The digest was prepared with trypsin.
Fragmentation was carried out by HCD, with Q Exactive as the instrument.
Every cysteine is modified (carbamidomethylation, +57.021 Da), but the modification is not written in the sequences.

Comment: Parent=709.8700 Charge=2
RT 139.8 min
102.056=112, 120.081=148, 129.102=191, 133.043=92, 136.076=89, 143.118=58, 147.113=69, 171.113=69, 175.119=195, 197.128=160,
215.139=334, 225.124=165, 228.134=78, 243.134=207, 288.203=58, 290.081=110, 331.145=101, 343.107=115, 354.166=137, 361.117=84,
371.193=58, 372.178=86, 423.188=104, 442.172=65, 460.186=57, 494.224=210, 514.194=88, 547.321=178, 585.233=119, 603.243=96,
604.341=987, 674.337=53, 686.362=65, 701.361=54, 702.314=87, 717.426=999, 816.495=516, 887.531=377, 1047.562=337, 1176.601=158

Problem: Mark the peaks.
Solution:
  175.12 y1
  288.20 y2
  547.32 y5
  604.34 y6
  717.43 y7
  816.50 y8
  887.53 y9
  1047.56 y10
  1176.60 y11
  243.13 b2
  372.18 b3
  603.24 b5
  702.31 b6
  225.12 b2-H2O
  354.17 b3-H2O
  514.19 b4-H2O
  585.23 b5-H2O
  102.06 a1
  215.14 a2
  701.36 p-NH3++
  143.12 int(AV-CO)
  171.11 int(AV)
  228.13 int(LGG)
  290.08 int(EC)
  331.15 int(CAV)
  343.11 int(ECA-H2O)
  361.12 int(ECA)
  460.19 int(ECAV)
  133.04 immonium C(cam)

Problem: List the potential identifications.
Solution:
#1 ELECAVLGGTTLR, probability 0.99

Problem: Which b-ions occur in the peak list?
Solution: b2, b3, b5 and b6.

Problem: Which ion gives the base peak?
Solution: You are looking at y7 at m/z 717.426, which corresponds to the last 7 residues (LGGTTLR), charge 1+.

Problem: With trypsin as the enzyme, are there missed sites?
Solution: None.